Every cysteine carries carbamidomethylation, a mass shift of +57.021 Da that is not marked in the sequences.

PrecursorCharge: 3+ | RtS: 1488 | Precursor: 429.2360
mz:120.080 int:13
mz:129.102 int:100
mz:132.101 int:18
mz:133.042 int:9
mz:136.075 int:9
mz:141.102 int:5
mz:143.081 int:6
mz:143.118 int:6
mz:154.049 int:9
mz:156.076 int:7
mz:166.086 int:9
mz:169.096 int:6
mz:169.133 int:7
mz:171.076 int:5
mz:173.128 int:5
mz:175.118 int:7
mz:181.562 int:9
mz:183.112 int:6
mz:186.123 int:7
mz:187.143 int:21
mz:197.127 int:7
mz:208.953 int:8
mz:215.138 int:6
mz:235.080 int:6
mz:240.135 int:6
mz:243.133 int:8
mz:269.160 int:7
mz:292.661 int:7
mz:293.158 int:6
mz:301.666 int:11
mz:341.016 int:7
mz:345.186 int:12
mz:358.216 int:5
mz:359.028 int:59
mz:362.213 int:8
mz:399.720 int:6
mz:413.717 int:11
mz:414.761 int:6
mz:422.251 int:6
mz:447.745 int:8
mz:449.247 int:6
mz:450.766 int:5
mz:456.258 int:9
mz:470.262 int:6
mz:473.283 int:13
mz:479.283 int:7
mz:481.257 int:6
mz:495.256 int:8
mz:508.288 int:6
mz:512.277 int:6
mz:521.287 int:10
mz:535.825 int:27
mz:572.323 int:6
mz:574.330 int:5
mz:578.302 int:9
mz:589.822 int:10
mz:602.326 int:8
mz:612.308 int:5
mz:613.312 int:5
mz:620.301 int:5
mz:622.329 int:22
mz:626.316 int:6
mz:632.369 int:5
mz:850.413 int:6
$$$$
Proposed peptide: IKKM(ox)GDHLTNL (confidence 0.90)
Formula: C55H96N16O17S
Theoretical neutral mass: 1284.6860 Da
Explained intensity: 10%
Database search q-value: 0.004
Order not shown by the fragments: I1-G5, T9-N10
Peak identities: 132.101 -> y1 | 345.186 -> b6^2 | 413.717 -> b7^2 | 470.262 -> b8^2 | 512.277 -> b9-NH3^2 | 574.330 -> b5 | 578.302 -> y10-NH3^2

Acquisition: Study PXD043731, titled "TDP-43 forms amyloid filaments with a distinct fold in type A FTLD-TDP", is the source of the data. Sample organism: Homo sapiens. The enzyme used for digestion was chymotrypsin. MS/MS on Orbitrap Eclipse, fragmentation by HCD.